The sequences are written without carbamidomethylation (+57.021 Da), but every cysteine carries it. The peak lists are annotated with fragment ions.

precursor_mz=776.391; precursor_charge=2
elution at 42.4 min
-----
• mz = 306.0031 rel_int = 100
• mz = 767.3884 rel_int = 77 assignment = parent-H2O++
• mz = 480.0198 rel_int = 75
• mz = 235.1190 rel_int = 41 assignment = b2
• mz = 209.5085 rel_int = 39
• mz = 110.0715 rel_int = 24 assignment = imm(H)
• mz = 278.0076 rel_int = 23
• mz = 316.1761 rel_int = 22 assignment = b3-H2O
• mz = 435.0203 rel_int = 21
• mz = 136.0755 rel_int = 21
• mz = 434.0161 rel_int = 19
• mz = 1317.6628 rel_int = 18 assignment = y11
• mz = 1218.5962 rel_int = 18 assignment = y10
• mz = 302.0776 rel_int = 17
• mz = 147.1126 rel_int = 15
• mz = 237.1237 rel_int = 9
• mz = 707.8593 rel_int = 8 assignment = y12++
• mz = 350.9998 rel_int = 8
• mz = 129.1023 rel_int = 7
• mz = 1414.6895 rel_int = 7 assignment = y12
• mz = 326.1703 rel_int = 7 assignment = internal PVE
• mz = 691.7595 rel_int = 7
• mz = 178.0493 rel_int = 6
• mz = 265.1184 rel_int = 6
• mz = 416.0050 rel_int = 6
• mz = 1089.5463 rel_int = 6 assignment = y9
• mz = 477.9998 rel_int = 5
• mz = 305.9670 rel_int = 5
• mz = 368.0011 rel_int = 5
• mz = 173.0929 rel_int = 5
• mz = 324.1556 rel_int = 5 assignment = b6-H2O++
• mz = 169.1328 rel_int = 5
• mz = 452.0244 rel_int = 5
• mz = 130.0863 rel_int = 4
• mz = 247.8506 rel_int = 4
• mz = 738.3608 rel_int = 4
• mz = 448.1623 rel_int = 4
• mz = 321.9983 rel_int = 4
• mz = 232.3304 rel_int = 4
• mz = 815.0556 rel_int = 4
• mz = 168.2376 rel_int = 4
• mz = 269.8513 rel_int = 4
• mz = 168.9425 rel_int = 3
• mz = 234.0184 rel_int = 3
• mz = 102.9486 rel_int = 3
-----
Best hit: HPVETTLENVQER
Est. probability: 90%

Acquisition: The sample is from Arabidopsis thaliana. The sample: strain: Columbia-0; genotype: wild type. Enzyme: trypsin. Spectra were recorded on Q Exactive HF using HCD fragmentation.